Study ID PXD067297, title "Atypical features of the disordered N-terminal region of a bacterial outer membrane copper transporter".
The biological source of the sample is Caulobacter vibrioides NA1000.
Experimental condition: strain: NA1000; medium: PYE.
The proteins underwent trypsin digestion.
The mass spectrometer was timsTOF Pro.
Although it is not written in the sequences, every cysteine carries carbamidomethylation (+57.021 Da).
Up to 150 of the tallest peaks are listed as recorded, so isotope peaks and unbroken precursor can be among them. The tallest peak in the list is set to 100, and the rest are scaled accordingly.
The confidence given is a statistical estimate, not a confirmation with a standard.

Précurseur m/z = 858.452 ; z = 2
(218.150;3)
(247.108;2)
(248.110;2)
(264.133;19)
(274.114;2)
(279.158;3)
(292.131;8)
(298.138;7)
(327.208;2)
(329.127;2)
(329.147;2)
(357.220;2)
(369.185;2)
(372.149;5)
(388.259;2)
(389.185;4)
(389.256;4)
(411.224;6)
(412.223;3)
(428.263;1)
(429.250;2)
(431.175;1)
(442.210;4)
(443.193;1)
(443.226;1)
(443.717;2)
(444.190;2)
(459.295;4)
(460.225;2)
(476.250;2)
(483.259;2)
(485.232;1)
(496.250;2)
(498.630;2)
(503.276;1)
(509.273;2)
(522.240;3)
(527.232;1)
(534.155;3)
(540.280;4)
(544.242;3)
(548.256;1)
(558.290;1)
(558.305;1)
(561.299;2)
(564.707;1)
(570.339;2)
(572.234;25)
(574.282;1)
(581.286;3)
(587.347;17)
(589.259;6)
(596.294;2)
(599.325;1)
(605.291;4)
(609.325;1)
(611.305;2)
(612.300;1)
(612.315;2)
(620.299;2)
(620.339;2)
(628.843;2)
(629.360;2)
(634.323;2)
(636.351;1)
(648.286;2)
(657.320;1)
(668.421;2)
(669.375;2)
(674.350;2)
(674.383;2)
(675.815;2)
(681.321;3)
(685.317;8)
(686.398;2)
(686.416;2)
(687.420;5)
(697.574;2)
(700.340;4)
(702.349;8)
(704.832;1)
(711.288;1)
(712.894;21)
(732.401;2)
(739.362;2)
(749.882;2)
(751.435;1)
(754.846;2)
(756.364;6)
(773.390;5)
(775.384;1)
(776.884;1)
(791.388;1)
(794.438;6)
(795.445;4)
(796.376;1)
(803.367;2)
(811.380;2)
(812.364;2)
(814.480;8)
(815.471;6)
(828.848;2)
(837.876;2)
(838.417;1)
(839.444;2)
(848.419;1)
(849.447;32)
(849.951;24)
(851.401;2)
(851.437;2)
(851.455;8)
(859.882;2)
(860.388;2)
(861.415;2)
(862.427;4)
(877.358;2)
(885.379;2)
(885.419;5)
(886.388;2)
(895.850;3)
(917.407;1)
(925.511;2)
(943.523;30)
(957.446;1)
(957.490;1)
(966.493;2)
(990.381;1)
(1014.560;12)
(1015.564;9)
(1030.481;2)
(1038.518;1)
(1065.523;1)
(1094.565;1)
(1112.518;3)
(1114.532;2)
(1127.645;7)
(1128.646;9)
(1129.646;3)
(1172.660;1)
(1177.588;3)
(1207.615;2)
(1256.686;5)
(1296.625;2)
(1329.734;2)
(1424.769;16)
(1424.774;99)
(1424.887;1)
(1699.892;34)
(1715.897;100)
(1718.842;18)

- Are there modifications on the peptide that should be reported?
  No, none to report.

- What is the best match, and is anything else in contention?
  1. QYPAELAEQVQAGLAK (confidence 0.99)

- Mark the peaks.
  218.150 y2, 388.259 y4, 459.295 y5, 587.347 y6, 686.416 y7, 814.480 y8, 943.523 y9, 1014.560 y10, 1127.645 y11, 1256.686 y12, 628.843 y12^2, 1424.774 y14, 712.894 y14^2, 794.438 y15^2, 292.131 b2, 389.185 b3, 460.225 b4, 589.259 b5, 702.349 b6, 773.390 b7, 1030.481 b9, 925.511 y9-18, 620.339 y12-17^2, 274.114 b2-18, 372.149 b3-17, 442.210 b4-18, 443.193 b4-17, 572.234 b5-17, 685.317 b6-17, 756.364 b7-17, 885.419 b8-17, 1112.518 b10-17, 264.133 a2, 674.350 a6, 849.447 prec-18^2, 1715.897 prec, 298.138 int PAE, 329.147 int AEQ, 411.224 int PAEL, 611.305 int PAELAE, 412.223 int PAEL iso1, 849.951 prec-18^2 iso1, 1015.564 y10 iso1, 1128.646 y11 iso1, 1129.646 y11 iso2